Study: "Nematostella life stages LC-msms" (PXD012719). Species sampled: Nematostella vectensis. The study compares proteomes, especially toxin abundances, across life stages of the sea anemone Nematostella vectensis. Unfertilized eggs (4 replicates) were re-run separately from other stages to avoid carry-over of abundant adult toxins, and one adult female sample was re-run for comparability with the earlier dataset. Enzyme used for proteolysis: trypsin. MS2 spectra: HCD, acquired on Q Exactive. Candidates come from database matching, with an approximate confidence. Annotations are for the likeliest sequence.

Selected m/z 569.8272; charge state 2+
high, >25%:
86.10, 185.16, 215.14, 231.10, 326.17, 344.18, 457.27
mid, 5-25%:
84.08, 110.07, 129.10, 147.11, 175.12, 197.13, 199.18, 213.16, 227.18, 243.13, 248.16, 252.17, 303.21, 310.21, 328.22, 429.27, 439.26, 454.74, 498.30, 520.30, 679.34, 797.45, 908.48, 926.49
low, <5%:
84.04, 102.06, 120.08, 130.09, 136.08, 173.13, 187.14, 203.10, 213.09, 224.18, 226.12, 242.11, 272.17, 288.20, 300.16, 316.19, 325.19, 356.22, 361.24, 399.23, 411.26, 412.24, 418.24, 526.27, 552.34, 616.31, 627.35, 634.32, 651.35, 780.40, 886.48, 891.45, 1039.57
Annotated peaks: imm(E-H2O) (84.04), imm(K-NH3) (84.08), imm(L/I) (86.10), imm(E) (102.06), imm(H) (110.07), y(1)-H2O (129.10), y(1)-NH3 (130.09), y(1) (147.11), a(2) (185.16), b(2) (213.16), y(2) (248.16), int LEG (300.16), y(3) (361.24), b(4) (399.23), y(8)-H2O^2+ (454.74), y(4) (498.30), y(9)^2+ (520.30), y(5) (627.35), y(7) (797.45), y(8)-H2O (908.48), y(8) (926.49), y(9) (1039.57)
Best candidate: VLEGLEHLTK
Estimated confidence: almost certain
Runners-up: none
PTMs: none
Elemental formula: C51H87N13O16
Backbone bonds with an ion: 9 of 9
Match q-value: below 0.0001
Protein's organism: Nematostella vectensis
Neutral mass: 1137.640 Da
Order taken from the database: none